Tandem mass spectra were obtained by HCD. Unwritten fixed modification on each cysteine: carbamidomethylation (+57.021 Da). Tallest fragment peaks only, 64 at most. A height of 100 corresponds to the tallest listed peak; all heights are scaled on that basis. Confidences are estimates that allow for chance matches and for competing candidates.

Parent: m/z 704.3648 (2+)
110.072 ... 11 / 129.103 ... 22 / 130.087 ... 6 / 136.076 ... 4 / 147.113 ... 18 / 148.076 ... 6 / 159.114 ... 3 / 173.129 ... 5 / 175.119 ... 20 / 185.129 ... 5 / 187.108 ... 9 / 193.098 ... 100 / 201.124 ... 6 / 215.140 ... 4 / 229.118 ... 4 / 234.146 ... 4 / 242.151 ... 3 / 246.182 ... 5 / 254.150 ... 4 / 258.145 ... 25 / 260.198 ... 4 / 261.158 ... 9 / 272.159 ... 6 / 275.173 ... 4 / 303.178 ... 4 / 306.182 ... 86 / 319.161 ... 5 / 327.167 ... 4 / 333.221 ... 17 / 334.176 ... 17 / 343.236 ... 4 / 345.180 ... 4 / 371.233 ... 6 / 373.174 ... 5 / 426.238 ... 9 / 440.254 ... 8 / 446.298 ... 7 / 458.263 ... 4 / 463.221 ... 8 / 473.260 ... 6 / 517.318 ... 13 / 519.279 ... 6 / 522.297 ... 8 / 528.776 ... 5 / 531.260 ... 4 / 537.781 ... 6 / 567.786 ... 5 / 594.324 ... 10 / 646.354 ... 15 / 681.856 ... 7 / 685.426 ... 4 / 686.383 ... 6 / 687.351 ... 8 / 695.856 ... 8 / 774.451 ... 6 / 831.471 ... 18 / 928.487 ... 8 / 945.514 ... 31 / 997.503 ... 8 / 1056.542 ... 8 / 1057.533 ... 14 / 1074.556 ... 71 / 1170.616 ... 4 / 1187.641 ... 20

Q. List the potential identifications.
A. GYLENGKETLQR (99%)

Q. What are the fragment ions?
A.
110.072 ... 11 [unknown] / 129.103 ... 22 [unknown] / 130.087 ... 6 [unknown] / 136.076 ... 4 [immonium Y] / 147.113 ... 18 [unknown] / 148.076 ... 6 [unknown] / 159.114 ... 3 [unknown] / 173.129 ... 5 [unknown] / 175.119 ... 20 [y1] / 185.129 ... 5 [unknown] / 187.108 ... 9 [unknown] / 193.098 ... 100 [a2] / 201.124 ... 6 [unknown] / 215.140 ... 4 [int TL] / 229.118 ... 4 [unknown] / 234.146 ... 4 [unknown] / 242.151 ... 3 [int LQ] / 246.182 ... 5 [unknown] / 254.150 ... 4 [unknown] / 258.145 ... 25 [int KE] / 260.198 ... 4 [unknown] / 261.158 ... 9 [unknown] / 272.159 ... 6 [unknown] / 275.173 ... 4 [unknown] / 303.178 ... 4 [y2] / 306.182 ... 86 [a3] / 319.161 ... 5 [unknown] / 327.167 ... 4 [unknown] / 333.221 ... 17 [unknown] / 334.176 ... 17 [b3] / 343.236 ... 4 [unknown] / 345.180 ... 4 [unknown] / 371.233 ... 6 [unknown] / 373.174 ... 5 [unknown] / 426.238 ... 9 [unknown] / 440.254 ... 8 [unknown] / 446.298 ... 7 [unknown] / 458.263 ... 4 [unknown] / 463.221 ... 8 [b4] / 473.260 ... 6 [y8++] / 517.318 ... 13 [unknown] / 519.279 ... 6 [unknown] / 522.297 ... 8 [unknown] / 528.776 ... 5 [y9-H2O++] / 531.260 ... 4 [unknown] / 537.781 ... 6 [y9++] / 567.786 ... 5 [unknown] / 594.324 ... 10 [y10++] / 646.354 ... 15 [y5] / 681.856 ... 7 [unknown] / 685.426 ... 4 [unknown] / 686.383 ... 6 [unknown] / 687.351 ... 8 [unknown] / 695.856 ... 8 [precursor-NH3++] / 774.451 ... 6 [y6] / 831.471 ... 18 [y7] / 928.487 ... 8 [y8-NH3] / 945.514 ... 31 [y8] / 997.503 ... 8 [unknown] / 1056.542 ... 8 [y9-H2O] / 1057.533 ... 14 [y9-NH3] / 1074.556 ... 71 [y9] / 1170.616 ... 4 [y10-NH3] / 1187.641 ... 20 [y10]